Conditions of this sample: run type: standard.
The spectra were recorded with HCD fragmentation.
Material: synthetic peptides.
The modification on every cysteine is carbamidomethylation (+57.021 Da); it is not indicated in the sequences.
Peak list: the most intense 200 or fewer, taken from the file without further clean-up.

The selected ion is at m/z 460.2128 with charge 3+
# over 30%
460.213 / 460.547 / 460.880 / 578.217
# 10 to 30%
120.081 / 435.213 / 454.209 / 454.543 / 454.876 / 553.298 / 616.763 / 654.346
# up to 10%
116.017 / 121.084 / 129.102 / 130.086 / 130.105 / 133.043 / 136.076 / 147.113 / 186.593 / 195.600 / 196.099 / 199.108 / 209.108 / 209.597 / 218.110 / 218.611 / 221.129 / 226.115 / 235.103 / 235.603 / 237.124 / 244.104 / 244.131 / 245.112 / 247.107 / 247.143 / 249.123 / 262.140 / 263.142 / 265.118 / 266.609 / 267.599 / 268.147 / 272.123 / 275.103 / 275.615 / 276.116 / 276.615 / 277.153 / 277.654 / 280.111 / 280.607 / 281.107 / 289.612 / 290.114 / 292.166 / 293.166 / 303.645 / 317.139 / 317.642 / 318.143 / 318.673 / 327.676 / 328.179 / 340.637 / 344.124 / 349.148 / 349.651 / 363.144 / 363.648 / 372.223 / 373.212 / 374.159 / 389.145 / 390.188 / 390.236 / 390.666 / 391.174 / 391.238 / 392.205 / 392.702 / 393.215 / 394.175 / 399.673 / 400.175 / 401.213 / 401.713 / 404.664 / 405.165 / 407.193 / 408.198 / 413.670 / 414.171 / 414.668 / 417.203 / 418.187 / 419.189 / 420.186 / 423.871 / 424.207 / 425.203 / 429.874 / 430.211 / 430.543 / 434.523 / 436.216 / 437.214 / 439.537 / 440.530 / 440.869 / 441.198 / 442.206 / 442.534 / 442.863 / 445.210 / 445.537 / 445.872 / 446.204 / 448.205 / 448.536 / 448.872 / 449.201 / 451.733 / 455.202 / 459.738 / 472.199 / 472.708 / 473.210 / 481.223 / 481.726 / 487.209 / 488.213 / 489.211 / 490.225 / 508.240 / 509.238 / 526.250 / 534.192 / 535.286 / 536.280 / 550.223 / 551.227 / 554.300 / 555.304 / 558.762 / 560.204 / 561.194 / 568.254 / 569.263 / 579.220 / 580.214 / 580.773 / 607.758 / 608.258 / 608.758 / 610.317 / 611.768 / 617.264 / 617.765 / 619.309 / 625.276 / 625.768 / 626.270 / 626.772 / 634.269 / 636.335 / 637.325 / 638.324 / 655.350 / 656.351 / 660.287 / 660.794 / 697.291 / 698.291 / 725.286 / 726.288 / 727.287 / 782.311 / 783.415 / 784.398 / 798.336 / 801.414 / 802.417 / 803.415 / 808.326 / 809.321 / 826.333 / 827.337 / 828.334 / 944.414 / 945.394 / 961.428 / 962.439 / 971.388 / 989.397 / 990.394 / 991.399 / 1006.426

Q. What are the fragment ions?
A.
- 120.081: imm F
- 121.084: imm F isotope
- 129.102: y1-H2O
- 130.086: y1-NH3
- 130.105: y1-H2O isotope
- 133.043: imm C(cam)
- 136.076: imm Y
- 147.113: y1
- 209.597: b3++
- 221.129: internal-FT-CO
- 237.124: internal-TY-CO
- 244.131: y2-H2O
- 245.112: y2-NH3
- 247.107: internal-TY-H2O
- 249.123: internal-FT
- 262.140: y2
- 263.142: y2 isotope
- 265.118: internal-TY
- 268.147: y4-H2O++
- 277.153: y4++
- 277.654: y4++ isotope
- 280.607: b4-H2O++
- 281.107: b4-H2O++ isotope
- 289.612: b4++
- 290.114: b4++ isotope
- 292.166: internal-YK
- 293.166: internal-YK isotope
- 317.139: b2
- 318.143: b2 isotope
- 318.673: y5-H2O++
- 327.676: y5++
- 328.179: y5++ isotope
- 363.144: b5++
- 363.648: b5++ isotope
- 372.223: y3-H2O
- 373.212: y3-NH3
- 390.188: a3
- 390.236: y3
- 391.238: y3 isotope
- 392.205: y6-H2O++
- 392.702: y6-NH3++
- 393.215: internal-TYK
- 400.175: b3-H2O
- 401.213: y6++
- 401.713: y6++ isotope
- 404.664: b6-H2O++
- 405.165: b6-H2O++ isotope
- 407.193: internal-YKD
- 408.198: internal-YKD isotope
- 413.670: b6++
- 414.171: b6++ isotope
- 414.668: b6++ 2nd isotope
- 418.187: b3
- 419.189: b3 isotope
- 454.209: prec-H2O+++
- 454.543: prec-H2O+++ isotope
- 454.876: prec-H2O+++ 2nd isotope
- 460.213: prec+++
- 460.547: prec+++ isotope
- 460.880: prec+++ 2nd isotope
- 472.708: y7-NH3++
- 473.210: y7-NH3++ isotope
- 481.223: y7++
- 481.726: y7++ isotope
- 508.240: internal-TYKD
- 535.286: y4-H2O
- 550.223: a4
- 551.227: a4 isotope
- 553.298: y4
- 554.300: y4 isotope
- 555.304: y4 2nd isotope
- 560.204: b4-H2O
- 561.194: b4-NH3
- 578.217: b4
- 579.220: b4 isotope
- 607.758: b9-H2O++
- 608.258: b9-H2O++ isotope
- 608.758: b9-H2O++ 2nd isotope
- 611.768: y9++
- 616.763: b9++
- 617.264: b9++ isotope
- 617.765: b9++ 2nd isotope
- 636.335: y5-H2O
- 637.325: y5-NH3
- 638.324: y5-NH3 isotope
- 654.346: y5
- 655.350: y5 isotope
- 656.351: y5 2nd isotope
- 697.291: a5
- 698.291: a5 isotope
- 725.286: b5
- 726.288: b5 isotope
- 727.287: b5 2nd isotope
- 798.336: a6
- 801.414: y6
- 802.417: y6 isotope
- 803.415: y6 2nd isotope
- 808.326: b6-H2O
- 826.333: b6
- 827.337: b6 isotope
- 828.334: b6 2nd isotope
- 944.414: y7-NH3
- 971.388: b7-H2O
- 989.397: b7
- 990.394: b7 isotope
- 991.399: b7 2nd isotope

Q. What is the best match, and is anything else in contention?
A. RCTCFTYKDK
Probability: 0.99

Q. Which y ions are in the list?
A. y1, y2, y3, y4, y5, y6, y7 and y9.